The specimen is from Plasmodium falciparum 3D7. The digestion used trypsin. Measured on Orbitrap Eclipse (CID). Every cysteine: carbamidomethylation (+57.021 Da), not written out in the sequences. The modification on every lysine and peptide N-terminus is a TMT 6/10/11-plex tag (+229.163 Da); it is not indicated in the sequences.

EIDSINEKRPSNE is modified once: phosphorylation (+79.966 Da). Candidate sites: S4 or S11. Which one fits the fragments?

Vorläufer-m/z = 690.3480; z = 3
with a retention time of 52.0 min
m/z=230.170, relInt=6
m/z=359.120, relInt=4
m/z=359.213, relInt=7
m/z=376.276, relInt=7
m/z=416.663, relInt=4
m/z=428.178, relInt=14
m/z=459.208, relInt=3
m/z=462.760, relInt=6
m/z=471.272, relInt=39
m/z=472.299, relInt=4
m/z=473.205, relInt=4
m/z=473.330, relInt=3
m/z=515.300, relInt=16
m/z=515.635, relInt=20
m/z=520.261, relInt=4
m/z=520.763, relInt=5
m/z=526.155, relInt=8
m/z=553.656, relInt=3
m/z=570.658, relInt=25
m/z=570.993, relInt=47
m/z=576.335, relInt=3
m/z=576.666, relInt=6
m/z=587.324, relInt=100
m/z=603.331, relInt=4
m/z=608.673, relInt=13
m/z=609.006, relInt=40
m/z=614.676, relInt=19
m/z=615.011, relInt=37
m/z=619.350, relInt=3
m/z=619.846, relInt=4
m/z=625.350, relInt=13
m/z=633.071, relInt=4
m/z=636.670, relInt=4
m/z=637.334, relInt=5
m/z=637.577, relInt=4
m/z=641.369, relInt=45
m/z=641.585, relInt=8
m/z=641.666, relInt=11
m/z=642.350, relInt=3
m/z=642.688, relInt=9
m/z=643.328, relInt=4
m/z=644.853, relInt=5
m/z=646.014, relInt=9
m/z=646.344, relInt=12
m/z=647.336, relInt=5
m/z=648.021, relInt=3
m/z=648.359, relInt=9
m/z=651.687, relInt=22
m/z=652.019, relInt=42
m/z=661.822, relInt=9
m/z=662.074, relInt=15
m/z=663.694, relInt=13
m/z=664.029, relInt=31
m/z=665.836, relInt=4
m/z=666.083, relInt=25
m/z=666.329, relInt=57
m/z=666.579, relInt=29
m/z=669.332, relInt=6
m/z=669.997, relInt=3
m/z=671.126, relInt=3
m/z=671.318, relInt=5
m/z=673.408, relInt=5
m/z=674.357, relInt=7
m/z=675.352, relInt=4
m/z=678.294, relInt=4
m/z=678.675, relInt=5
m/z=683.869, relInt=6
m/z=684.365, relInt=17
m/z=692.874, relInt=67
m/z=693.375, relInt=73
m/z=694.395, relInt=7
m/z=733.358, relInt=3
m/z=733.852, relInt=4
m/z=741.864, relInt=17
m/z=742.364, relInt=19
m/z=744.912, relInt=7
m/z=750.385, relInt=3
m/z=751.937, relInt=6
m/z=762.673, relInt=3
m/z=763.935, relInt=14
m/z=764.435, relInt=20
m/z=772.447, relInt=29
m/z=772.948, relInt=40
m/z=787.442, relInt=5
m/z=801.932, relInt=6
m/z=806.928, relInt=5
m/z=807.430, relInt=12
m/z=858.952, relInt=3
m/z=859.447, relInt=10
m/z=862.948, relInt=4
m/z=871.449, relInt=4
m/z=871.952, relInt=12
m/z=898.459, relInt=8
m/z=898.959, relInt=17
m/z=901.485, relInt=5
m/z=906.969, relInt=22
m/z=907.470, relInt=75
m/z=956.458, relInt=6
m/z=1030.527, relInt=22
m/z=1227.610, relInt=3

Assigned site S11: EIDSINEKRPS[Phospho]NE. Fits S11, not S4: y_4 at 526.155, b_9 2+ at 772.447 and b_7 at 1030.527.

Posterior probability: 99%
Peak annotations: 230.170 tag ion, 359.213 b_1, 428.178 y_4-H3PO4, 471.272 y_6-H3PO4 2+, 472.299 b_2, 520.261 y_6 2+, 520.763 y_6 2+ isotope, 526.155 y_4, 587.324 b_3, 674.357 b_4, 692.874 y_10-H3PO4 2+, 693.375 y_10-H3PO4 2+ isotope, 694.395 b_8 2+, 741.864 y_10 2+, 742.364 y_10 2+ isotope, 750.385 y_11-H3PO4 2+, 763.935 b_9-NH3 2+, 764.435 b_9-NH3 2+ isotope, 772.447 b_9 2+, 772.948 b_9 2+ isotope, 787.442 b_5, 806.928 y_12-H3PO4 2+, 901.485 b_6, 1030.527 b_7